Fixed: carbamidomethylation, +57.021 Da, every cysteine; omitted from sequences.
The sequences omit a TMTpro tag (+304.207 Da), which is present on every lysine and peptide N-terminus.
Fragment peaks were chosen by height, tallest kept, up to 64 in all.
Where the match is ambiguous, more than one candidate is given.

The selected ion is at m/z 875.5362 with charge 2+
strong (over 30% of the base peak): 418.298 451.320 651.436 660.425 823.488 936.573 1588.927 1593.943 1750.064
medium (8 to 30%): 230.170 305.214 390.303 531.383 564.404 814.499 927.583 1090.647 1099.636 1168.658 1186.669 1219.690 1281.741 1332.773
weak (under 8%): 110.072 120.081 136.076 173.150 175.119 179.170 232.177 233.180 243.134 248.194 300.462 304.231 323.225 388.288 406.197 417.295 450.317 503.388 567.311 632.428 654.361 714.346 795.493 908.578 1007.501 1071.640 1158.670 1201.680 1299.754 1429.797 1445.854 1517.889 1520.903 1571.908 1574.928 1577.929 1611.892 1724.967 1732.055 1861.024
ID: LLEYLYSLK
P(correct): 0.99
Mods: only the fixed ones
Theoretical neutral mass: 1749.0574 Da
Bond coverage: 8 of 8
Protein match: Protein farnesyltransferase subunit beta (LOC103049019, A0A9F2WIE5)
Location: 129-137
Protein's organism: Python bivittatus
Measured neutral mass: 1749.058 Da
Residues the ladder does not order: none
Annotated peaks:
136.076	immonium Y
243.134	internal-LE
305.214	tag ion
390.303	a1
406.197	internal-LEY
418.298	b1
451.320	y1
503.388	a2
531.383	b2
564.404	y2
632.428	a3
651.436	y3
660.425	b3
795.493	a4
814.499	y4
823.488	b4
908.578	a5
927.583	y5
936.573	b5
1071.640	a6
1090.647	y6
1099.636	b6
1158.670	a7
1168.658	b7-18
1186.669	b7
1201.680	y7-18
1219.690	y7
1281.741	b8-18
1299.754	b8
1332.773	y8
1750.064	p

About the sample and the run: Source organism: Python bivittatus. The sample: material: heart ventricle tissue; mixed: pooled feeding timepoints (TMT multiplex). Protease for the digest: trypsin. The measurements were made on Q Exactive HF-X. Note that fragments of known charge are reported as if singly charged.